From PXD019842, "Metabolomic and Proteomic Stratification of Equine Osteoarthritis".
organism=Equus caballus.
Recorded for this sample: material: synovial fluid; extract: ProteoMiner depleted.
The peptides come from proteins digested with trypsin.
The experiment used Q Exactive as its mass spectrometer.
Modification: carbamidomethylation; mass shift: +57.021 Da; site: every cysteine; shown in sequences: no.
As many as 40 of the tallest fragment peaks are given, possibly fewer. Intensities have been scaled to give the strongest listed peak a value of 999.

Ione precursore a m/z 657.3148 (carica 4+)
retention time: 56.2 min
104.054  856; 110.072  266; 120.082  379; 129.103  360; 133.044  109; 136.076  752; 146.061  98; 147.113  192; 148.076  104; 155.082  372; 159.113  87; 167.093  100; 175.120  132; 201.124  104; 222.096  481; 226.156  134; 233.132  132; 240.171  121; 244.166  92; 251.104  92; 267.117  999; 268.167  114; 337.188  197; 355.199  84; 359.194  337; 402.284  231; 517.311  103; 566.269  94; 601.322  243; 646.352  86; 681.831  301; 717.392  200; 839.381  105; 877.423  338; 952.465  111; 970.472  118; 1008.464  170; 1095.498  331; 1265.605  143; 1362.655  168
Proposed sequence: MYSVNGHAFGSLPGLSMCAEDRVK
ID confidence: fairly confident
Competing matches: nothing close
PTMs: only the fixed ones | Molecular formula: C112H176N32O35S3 | Monoisotopic mass: 2625.2138 Da | Cleavages seen: 10 of 23 | From protein: Ceruloplasmin (CP, F6PQ46) | Protein's organism: Equus caballus | Precursor neutral mass: 2625.230 Da
Peak assignments: 267.12 is a2, 104.05 is imm M, 136.08 is imm Y, 120.08 is imm F, 155.08 is internal PG, 129.10 is y1-H2O, 877.42 is y7, 1095.50 is y9, 681.83 is y12++, 110.07 is imm H, 402.28 is y3, 717.39 is y6, 147.11 is y1, 1008.46 is y8, 1362.66 is y12, 1265.61 is y11, 268.17 is internal LPG, 133.04 is imm C(cam), 201.12 is internal SL, 517.31 is y4, 251.10 is internal YS, 646.35 is y5, 355.20 is internal GSLP